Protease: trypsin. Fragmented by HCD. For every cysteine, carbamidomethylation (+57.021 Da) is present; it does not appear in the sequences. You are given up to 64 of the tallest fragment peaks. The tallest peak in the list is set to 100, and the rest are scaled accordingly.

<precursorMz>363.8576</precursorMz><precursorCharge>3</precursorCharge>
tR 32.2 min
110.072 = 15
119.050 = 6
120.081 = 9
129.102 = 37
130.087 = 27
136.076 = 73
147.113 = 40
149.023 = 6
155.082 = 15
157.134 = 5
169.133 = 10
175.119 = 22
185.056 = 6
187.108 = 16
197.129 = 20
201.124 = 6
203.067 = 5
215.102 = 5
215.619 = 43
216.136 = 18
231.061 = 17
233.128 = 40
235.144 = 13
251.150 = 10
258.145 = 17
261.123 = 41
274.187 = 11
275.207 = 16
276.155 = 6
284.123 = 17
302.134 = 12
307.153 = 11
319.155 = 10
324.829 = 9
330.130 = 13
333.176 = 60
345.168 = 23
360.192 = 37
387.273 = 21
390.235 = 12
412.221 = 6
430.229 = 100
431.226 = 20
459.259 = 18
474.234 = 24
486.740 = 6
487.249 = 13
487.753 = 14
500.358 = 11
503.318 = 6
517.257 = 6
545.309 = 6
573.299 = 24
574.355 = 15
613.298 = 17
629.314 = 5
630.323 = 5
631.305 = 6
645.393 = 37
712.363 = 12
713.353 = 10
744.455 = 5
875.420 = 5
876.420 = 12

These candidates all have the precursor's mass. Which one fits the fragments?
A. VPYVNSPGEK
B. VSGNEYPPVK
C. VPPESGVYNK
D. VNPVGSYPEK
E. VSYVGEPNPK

A, VPYVNSPGEK.

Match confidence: almost certain
What each peak is:
129.102	y1-H2O
130.087	y1-NH3
136.076	imm(Y)
147.113	y1
155.082	int PG
169.133	a2
197.129	b2
215.619	y4++
233.128	int PY-CO
258.145	y2-H2O
261.123	int PY
276.155	y2
284.123	int PGE
307.153	y6-H2O++
333.176	y3
360.192	b3
412.221	y4-H2O
430.229	y4
459.259	b4
474.234	int PYVN
486.740	y9-H2O++
517.257	y5
545.309	a5
573.299	b5
613.298	y6-H2O
631.305	y6
712.363	y7-H2O
713.353	y7-NH3
875.420	y8-H2O